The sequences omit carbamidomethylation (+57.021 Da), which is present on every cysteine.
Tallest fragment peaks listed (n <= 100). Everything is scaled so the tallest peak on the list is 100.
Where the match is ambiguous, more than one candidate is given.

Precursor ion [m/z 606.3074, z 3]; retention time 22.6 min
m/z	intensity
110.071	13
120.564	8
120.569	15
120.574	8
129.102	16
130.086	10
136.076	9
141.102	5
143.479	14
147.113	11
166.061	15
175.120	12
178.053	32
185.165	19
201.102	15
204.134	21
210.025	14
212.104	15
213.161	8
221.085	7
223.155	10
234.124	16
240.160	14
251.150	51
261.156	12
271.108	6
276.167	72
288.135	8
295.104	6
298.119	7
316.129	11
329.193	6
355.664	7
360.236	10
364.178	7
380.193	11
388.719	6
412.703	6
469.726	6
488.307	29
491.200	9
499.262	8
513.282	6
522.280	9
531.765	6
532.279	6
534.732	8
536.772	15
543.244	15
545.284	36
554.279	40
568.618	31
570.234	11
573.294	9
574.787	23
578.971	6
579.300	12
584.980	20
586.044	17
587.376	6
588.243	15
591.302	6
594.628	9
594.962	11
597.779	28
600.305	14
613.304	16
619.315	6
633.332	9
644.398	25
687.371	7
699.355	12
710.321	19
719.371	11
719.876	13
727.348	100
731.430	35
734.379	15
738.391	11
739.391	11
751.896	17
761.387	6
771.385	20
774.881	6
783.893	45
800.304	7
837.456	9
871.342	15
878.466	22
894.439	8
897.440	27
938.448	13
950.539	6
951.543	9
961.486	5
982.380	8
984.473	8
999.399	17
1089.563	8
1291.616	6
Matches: {"LHESITK(glut)LKDM(ox)DTR": "35%", "another sequence or form": "65%"}
Observed mass: 1815.900 Da
Fragment assignments: imm. H = 110.071, y1+ = 175.120, a2+ = 223.155, b2+ = 251.150, y2+ = 276.167, b3+ = 380.193, y13+++ = 568.618, precursor-CH4SO+++ = 584.980, precursor-H2O+++ = 600.305, y9++ = 619.315, y11-CH4SO++ = 687.371, y11++ = 719.371, y11++ iso1 = 719.876, y12-CH4SO++ = 751.896, b12++ = 771.385, y12-H2O++ = 774.881, y12++ = 783.893, y7+ = 894.439

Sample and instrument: The sample under study is from Caenorhabditis elegans. Conditions of this sample: treatment: BS3 cross-linking; dose: 0.5 mM BS3; extract: in-gel trypsin digest of cross-linked bands. The peptides come from proteins digested with trypsin. The mass spectrometer was Orbitrap Ascend.